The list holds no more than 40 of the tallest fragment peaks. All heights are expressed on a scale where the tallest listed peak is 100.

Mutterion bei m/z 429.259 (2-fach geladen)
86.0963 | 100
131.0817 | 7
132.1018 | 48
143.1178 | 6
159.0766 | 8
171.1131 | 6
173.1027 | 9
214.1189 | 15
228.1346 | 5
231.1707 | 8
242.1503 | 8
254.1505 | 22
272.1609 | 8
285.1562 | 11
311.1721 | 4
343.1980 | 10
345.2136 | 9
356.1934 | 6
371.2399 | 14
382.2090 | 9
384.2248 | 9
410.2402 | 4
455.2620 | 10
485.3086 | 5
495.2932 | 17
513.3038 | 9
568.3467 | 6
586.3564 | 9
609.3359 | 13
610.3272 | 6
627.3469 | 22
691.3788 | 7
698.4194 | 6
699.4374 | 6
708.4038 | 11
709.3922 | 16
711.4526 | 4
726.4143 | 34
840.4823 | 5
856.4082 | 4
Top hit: GTIAGLNVL (99%)
Modifications: none
Calculated mass: 856.5018 Da
Intensity explained: 86%
Backbone bonds with an ion: 6 of 8
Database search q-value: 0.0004
Precursor neutral mass: 856.503 Da
Explained peaks: 86.0963 imm L/I | 131.0817 a2 | 132.1018 y1 | 143.1178 internal GL-CO | 159.0766 b2 | 171.1131 internal GL | 214.1189 internal NV | 228.1346 internal LN | 231.1707 y2 | 242.1503 internal IAG | 254.1505 b3-H2O | 272.1609 b3 | 285.1562 internal GLN | 343.1980 b4 | 345.2136 y3 | 356.1934 internal AGLN | 382.2090 b5-H2O | 384.2248 internal GLNV | 485.3086 a6 | 495.2932 b6-H2O | 513.3038 b6 | 586.3564 y6 | 609.3359 b7-H2O | 627.3469 b7 | 698.4194 a8 | 699.4374 y7 | 708.4038 b8-H2O | 709.3922 b8-NH3 | 726.4143 b8

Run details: The specimen is from Homo sapiens. Experimental condition: run type: fraction series; strain: SK-N-MC expressing HLA-A*02:01; material: cells; health: Ewing sarcoma; treatment: untreated; extract: HLA class I peptides (bb7.2 immunoprecipitation); fraction: 6. No protease digestion was performed before the peptides were measured. The instrument used was Orbitrap Fusion.